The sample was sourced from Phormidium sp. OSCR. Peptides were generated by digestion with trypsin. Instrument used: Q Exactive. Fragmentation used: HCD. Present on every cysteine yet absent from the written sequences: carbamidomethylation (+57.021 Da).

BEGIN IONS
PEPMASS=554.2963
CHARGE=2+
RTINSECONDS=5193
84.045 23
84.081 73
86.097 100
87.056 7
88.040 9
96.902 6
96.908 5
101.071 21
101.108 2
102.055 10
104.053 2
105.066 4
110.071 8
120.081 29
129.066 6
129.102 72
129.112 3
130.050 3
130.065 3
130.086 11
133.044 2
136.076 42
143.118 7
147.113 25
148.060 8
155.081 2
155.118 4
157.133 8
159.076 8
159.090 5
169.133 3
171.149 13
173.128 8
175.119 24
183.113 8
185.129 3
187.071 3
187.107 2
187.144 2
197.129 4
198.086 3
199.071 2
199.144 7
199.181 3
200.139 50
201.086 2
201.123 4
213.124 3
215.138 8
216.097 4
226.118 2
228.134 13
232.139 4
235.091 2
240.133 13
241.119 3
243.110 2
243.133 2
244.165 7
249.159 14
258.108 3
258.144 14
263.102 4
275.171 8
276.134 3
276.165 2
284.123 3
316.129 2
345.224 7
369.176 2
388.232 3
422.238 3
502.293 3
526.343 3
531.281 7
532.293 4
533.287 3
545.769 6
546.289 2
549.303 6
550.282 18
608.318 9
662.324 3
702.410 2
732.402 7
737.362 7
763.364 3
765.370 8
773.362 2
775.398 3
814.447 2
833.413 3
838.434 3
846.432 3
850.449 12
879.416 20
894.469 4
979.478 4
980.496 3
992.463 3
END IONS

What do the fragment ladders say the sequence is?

Neutral precursor mass: 1106.578 Da, from m/z 554.2963 at charge 2+.

Here is the y series, read from the C-terminus and starting from water plus a proton (19.018):
y1 147.113: +128.095 = K
y2 275.171: +128.058 = Q
y3 422.238: +147.067 = F
y4 608.318: +186.080 = W
y5 737.362: +129.044 = E
y6 850.449: +113.087 = L/I
y7 979.478: +129.029 = E
What remains between the final y ion and the whole peptide (MH+)? 128.11 = K

The b series goes from the N-terminus, and its starting value is a proton (1.007):
b2 258.144: +257.137 = a gap (could be E + K, or R + T, in either order)
b 833.413: +575.269 = residues left unassigned
Subtracting water and the last b ion from MH+: 256.16 = a gap (could be K + Q, in either order)

For the matched peptide, KELEWFQK, the calculated mass is 1106.576 Da. The steps do not tell L from I, so the letters chosen there are not shown by the ladders.

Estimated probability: 99%
Peak assignments: Imm-E-H2O (84.05) | Imm-K-NH3 (84.08) | Imm-L/I (86.10) | Imm-Q (101.07) | a1 (101.11) | Imm-E (102.06) | Imm-F (120.08) | y1-H2O (129.10) | y1-NH3 (130.09) | y1 (147.11) | Imm-W (159.09) | b2-H2O (240.13) | b2-NH3 (241.12) | b2 (258.14) | y2 (275.17) | y3 (422.24) | y4 (608.32) | y5 (737.36) | b6 (833.41) | y6 (850.45) | y7 (979.48)